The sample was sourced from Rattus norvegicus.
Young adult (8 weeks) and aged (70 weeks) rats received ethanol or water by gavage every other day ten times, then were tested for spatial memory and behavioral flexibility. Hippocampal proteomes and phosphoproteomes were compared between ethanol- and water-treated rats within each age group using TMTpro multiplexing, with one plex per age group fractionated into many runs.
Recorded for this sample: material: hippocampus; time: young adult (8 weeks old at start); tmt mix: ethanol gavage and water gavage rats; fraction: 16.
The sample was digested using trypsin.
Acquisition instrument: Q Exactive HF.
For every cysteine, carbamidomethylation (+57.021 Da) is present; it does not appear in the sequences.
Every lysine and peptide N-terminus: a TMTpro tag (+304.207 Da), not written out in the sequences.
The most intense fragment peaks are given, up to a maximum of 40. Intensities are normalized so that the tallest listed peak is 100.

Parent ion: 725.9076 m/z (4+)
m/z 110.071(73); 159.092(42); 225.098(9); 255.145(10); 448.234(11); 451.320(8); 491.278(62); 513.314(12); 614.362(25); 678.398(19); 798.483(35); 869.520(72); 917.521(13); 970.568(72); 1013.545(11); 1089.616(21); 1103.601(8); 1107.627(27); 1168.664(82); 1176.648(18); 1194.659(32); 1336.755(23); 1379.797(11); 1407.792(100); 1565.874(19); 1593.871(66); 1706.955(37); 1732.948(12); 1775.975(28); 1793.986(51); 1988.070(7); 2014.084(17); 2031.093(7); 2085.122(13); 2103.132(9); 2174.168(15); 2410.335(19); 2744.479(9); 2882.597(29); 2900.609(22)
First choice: ADPVRPIDPAAWLSHTAALTGALPR
P(correct): 99%
Monoisotopic mass: 2899.5993 Da
Mass error: +0.7 ppm
Protein: Segment polarity protein dishevelled homolog DVL-1 (Dvl1, Q9WVB9)
Protein's organism: Rattus norvegicus
Precursor neutral mass: 2899.601 Da
Order not shown by the fragments: A1-D2, P3-D8, P9-A10, G21-R25
Annotation:
- b11, 1407.792
- b8, 1168.664
- immonium H, 110.071
- y9, 869.520
- y10, 970.568
- b12, 1593.871
- b2, 491.278
- b14, 1793.986
- immonium W, 159.092
- b13, 1706.955
- y8, 798.483
- y12, 1194.659
- b14-18, 1775.975
- y11, 1107.627
- y6, 614.362
- b10, 1336.755
- precursor, 2900.609
- y11-18, 1089.616
- y23, 2410.335
- a12, 1565.874
- internal-PVRPID, 678.398
- y12-18, 1176.648
- b16-18, 2014.084
- b18, 2174.168
- b17-18, 2085.122
- y5, 513.314
- y17, 1732.948
- a11, 1379.797
- y2-17, 255.145
- b17, 2103.132
- internal-SH, 225.098